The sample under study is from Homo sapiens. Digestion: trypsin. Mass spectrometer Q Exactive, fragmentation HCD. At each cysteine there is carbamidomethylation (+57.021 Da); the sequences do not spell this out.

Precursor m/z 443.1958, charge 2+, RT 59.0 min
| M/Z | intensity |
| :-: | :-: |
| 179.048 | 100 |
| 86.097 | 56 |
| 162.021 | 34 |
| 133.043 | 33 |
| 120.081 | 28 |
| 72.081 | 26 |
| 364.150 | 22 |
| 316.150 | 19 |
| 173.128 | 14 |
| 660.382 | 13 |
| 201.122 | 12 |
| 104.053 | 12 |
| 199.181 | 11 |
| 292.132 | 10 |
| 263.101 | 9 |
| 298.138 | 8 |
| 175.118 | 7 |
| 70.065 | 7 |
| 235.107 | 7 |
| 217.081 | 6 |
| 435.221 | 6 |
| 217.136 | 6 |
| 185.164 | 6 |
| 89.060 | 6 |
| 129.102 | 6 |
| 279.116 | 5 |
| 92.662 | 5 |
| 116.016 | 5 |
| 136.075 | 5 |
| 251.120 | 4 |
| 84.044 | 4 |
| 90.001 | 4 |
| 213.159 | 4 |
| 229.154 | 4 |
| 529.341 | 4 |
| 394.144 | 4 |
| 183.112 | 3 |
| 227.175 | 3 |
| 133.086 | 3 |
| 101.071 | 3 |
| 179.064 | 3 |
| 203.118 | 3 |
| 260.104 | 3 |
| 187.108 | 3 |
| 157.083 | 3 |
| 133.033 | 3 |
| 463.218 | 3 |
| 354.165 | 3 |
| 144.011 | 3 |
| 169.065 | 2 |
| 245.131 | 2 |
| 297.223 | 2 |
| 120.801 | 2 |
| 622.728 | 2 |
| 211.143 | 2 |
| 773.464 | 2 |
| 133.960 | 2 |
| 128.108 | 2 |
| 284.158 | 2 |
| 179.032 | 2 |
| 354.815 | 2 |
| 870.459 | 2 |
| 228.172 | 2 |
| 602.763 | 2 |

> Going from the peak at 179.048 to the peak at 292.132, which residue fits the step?
The two peaks differ by 113.084; this matches leucine or isoleucine (L/I), residue mass 113.084.

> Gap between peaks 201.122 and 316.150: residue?
For a gap of 115.028, the match is aspartate (D), with residue mass 115.027.

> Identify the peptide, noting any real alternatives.
VTDFMLC [highly likely, 95%]

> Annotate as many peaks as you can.
V immonium at 72.08 | L/I immonium at 86.10 | M immonium at 104.05 | F immonium at 120.08 | C(cam) immonium at 133.04 | a2 at 173.13 | y1 at 179.05 | b2-H2O at 183.11 | b2 at 201.12 | internal TD at 217.08 | internal ML-CO at 217.14 | internal DF-CO at 235.11 | internal ML at 245.13 | internal FM-CO at 251.12 | internal DF at 263.10 | internal FM at 279.12 | y2 at 292.13 | b3-H2O at 298.14 | b3 at 316.15 | internal TDF at 364.15 | internal DFM at 394.14 | a4 at 435.22 | b4 at 463.22

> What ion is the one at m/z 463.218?
m/z 463.218 = b4; the first 4 residues (VTDF), charge 1+.

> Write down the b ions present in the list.
b2, b3 and b4.

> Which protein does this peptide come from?
Kallikrein-1 (KLK1, P06870), residues 193 to 199.

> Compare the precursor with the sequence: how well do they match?
Expected m/z 443.1959; deviation -0.2 ppm.